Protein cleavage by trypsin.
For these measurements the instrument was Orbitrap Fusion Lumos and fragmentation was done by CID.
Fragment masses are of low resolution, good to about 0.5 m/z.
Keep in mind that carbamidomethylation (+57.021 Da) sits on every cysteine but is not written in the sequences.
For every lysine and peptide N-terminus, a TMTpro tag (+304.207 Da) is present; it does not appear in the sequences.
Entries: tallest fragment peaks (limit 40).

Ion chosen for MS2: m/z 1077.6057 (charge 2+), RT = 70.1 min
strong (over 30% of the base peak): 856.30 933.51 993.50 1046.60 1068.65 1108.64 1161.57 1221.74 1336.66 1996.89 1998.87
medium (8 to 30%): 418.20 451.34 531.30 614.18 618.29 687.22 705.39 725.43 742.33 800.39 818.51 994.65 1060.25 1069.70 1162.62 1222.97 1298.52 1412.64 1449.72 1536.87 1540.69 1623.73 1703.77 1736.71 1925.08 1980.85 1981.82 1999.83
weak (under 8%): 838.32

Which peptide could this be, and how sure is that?
  LLSSLDIDHNQYK (confident)

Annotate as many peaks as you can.
418.20 is b1 | 451.34 is y1 | 531.30 is b2 | 614.18 is y2 | 618.29 is b3 | 687.22 is b4-H2O | 705.39 is b4 | 725.43 is y9++ | 742.33 is y3 | 800.39 is b5-H2O | 818.51 is b5 | 838.32 is y4-H2O | 856.30 is y4 | 933.51 is b6 | 993.50 is y5 | 994.65 is y5 isotope | 1046.60 is b7 | 1068.65 is prec-H2O++ | 1108.64 is y6 | 1161.57 is b8 | 1162.62 is b8 isotope | 1221.74 is y7 | 1298.52 is b9 | 1336.66 is y8 | 1412.64 is b10 | 1449.72 is y9 | 1536.87 is y10 | 1540.69 is b11 | 1623.73 is y11 | 1703.77 is b12 | 1736.71 is y12

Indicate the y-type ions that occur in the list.
y1, y2, y3, y4, y5, y6, y7, y8, y9, y10, y11 and y12.

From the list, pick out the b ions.
b1, b2, b3, b4, b5, b6, b7, b8, b9, b10, b11 and b12.

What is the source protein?
Myosin-6 (MYH6, P13533), residues 747 to 759; number of other genes with the same peptide: 1.